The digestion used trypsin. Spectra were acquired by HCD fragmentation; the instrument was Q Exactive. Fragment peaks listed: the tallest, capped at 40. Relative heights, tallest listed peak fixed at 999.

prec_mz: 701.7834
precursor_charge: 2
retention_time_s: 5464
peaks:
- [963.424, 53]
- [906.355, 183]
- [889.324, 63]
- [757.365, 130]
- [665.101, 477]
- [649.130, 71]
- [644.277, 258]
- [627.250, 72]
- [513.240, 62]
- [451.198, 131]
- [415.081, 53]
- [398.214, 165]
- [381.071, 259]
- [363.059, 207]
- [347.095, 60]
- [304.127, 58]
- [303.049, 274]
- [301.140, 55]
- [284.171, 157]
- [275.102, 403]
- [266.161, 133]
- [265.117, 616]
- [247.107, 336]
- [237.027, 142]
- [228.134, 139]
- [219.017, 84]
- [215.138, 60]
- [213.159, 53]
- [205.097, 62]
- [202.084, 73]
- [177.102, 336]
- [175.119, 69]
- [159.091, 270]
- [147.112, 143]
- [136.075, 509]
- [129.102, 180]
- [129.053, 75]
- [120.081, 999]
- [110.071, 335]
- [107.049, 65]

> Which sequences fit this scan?
EYGFC(mmts)IMDNHK
ID confidence: 99%
Not ruled out: nothing close

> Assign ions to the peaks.
120.081	immonium F
265.117	a2
136.075	immonium Y
275.102	b2-18
177.102	internal GF-28
110.071	immonium H
644.277	y5
906.355	y7
129.102	y1-18
398.214	y3
284.171	y2
147.112	y1
266.161	y2-18
757.365	y6
627.250	y5-17
513.240	y4
205.097	internal GF